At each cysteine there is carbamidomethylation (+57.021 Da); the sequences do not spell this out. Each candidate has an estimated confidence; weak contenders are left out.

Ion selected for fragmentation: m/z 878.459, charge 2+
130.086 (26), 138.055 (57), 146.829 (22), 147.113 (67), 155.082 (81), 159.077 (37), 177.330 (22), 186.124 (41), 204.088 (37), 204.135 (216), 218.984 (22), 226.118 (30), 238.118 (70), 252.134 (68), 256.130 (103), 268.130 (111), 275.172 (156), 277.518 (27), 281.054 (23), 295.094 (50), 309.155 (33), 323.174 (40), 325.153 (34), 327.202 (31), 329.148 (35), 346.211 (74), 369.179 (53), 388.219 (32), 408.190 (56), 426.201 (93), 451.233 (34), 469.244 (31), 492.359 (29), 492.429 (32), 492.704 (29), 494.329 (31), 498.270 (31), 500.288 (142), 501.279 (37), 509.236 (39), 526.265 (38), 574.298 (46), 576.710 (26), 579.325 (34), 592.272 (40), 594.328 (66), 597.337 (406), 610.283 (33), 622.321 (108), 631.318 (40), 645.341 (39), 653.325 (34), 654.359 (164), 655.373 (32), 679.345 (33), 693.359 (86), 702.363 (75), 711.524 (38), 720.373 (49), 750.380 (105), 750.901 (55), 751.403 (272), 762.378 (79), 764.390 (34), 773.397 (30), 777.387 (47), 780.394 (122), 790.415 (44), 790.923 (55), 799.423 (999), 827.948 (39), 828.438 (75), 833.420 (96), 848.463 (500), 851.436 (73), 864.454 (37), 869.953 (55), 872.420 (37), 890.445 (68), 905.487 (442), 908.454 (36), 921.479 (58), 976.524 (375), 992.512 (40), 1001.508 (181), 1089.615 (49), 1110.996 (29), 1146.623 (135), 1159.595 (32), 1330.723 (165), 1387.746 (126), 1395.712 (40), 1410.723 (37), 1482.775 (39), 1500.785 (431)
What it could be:
1. TGPP[+15.9949]GPSGIAGPPGPPGAAGK | very likely
Modified residues: oxidation on P4; Elemental formula: C77H122N22O25; Monoisotopic mass: 1754.8951 Da; Bond coverage: 17 of 20; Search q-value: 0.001; Source protein: Collagen alpha-2(I) chain (Col1a2, Q01149); Protein positions: 801-821; Species: Mus musculus; Order not shown by the fragments: T1-G2, P6-S7, P16-G17
Interpreted peaks:
mz,ion
130.086,y1-NH3
147.113,y1
155.082,int GP
159.077,b2
186.124,y2-H2O
204.135,y2
226.118,int AGP
238.118,b3-H2O
252.134,int GPP
256.130,b3
268.130,int GPP[+15.9949]
275.172,y3
309.155,int GPPG
323.174,int AGPP
325.153,int GPP[+15.9949]G
346.211,y4
369.179,b4
408.190,b5-H2O
426.201,b5
451.233,int PPGAAG
500.288,y6
509.236,int PP[+15.9949]GPSG
592.272,b7-H2O
597.337,y7
610.283,b7
654.359,y8
750.901,y18^2
751.403,y9
762.378,b9-H2O
780.394,b9
790.415,y19-H2O^2
790.923,y19-H2O^2 iso1
799.423,y19^2
833.420,b10-H2O
848.463,y10
851.436,b10
869.953,precursor-NH3^2
890.445,b11-H2O
905.487,y11
908.454,b11
976.524,y12
1089.615,y13
1146.623,y14
1159.595,b14
1330.723,y16
1387.746,y17
1410.723,b17
1482.775,y18-H2O
1500.785,y18

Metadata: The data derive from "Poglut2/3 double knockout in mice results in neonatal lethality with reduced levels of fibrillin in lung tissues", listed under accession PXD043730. Sample: Mus musculus. The digesting enzyme was trypsin. The fragmentation method was HCD, and the measurements were made on Q Exactive.